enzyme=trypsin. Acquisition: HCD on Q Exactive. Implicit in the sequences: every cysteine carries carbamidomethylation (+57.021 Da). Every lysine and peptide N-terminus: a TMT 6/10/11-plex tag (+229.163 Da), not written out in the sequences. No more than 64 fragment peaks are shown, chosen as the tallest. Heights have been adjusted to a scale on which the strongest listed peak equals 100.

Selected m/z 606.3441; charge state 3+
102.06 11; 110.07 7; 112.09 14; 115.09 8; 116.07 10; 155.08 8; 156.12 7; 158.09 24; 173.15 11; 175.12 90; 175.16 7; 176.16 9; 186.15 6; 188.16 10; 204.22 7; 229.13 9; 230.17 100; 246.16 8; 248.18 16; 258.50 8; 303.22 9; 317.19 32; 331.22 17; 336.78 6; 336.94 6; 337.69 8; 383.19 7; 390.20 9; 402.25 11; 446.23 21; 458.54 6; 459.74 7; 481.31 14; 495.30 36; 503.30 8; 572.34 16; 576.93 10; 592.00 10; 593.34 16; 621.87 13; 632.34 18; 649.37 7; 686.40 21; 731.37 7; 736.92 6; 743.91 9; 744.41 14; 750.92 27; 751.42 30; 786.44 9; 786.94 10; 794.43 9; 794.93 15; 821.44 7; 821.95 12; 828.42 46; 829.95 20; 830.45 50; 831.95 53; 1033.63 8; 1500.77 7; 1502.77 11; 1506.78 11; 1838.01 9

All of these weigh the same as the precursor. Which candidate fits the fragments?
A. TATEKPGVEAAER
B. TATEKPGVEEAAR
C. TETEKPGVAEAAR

The peptide is TATEKPGVEEAAR (B). Matched b and y ions: 15 for A, 19 for B and 10 for C.

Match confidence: 0.99
Peak assignments:
cleaved tag: 230.17
y1: 175.12
y8: 828.42
b5(2+): 495.30
y3: 317.19
b10(2+) M+1: 751.42
b10(2+): 750.92
y1-NH3: 158.09
y4: 446.23
b9(2+): 686.40
b4: 632.34
b1: 331.22
y9(2+): 593.34
b7(2+): 572.34
immonium R-NH3: 112.09
y12(2+) M+1: 744.41
b8(2+): 621.87
b12(2+): 821.95
b2: 402.25
immonium E: 102.06
b11(2+) M+1: 786.94
y12(2+): 743.91
b11(2+): 786.44
a1: 303.22
y2-NH3: 229.13
int. PG: 155.08
y2: 246.16
b3: 503.30
int. PGVE: 383.19
y7: 731.37